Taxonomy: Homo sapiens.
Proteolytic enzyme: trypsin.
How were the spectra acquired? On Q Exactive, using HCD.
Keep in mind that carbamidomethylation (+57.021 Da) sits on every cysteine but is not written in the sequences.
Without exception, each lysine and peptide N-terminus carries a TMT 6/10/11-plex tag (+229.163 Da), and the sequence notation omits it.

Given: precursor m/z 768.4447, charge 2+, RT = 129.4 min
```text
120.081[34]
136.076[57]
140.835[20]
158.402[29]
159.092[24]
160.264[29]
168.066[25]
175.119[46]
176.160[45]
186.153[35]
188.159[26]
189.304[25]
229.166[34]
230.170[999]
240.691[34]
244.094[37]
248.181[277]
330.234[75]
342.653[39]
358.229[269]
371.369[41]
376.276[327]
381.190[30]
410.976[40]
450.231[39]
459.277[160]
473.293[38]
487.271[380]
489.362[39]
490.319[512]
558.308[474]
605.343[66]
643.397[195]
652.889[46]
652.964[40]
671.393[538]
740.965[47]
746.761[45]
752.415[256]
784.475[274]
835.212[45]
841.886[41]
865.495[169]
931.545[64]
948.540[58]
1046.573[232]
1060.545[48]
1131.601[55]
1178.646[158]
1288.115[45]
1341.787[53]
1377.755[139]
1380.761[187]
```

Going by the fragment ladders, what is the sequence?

Precursor neutral mass is 1534.875 Da (m/z 768.4447, charge state 2+).

y ladder (C-terminus first), start = water + proton (19.018):
y1 376.276: +357.258 = K(+229.16)
y2 490.319: +114.043 = N
y3 605.343: +115.024 = D
y4 752.415: +147.072 = F
y5 865.495: +113.080 = L/I
From the final y ion to the whole peptide (MH+): 670.39 = a gap that this step does not resolve

b series, N-terminal residue first, counted from a proton (1.007):
b1 358.229: +357.222 = Q with the terminal +229.16
b2 487.271: +129.042 = E
b3 558.308: +71.037 = A
b4 671.393: +113.085 = L/I
b5 784.475: +113.082 = L/I
b6 931.545: +147.070 = F
b7 1046.573: +115.028 = D
From the end of the b ladder to the whole peptide (MH+, less water): 471.30 = a gap, perhaps K(+229.16) + N

The spectrum is assigned to QEALIFDNK, calculated mass 1534.876 Da. Note that the steps do not separate L from I.

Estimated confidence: near certain
Identified fragments:
230.170	tag ion
671.393	b4+
490.319	y2+
558.308	b3+
487.271	b2+
376.276	y1+
784.475	b5+
358.229	b1+
752.415	y4+
1046.573	b7+
643.397	a4+
865.495	y5+
459.277	a2+
330.234	a1+
605.343	y3+
931.545	b6+
473.293	y2-NH3+
120.081	F immonium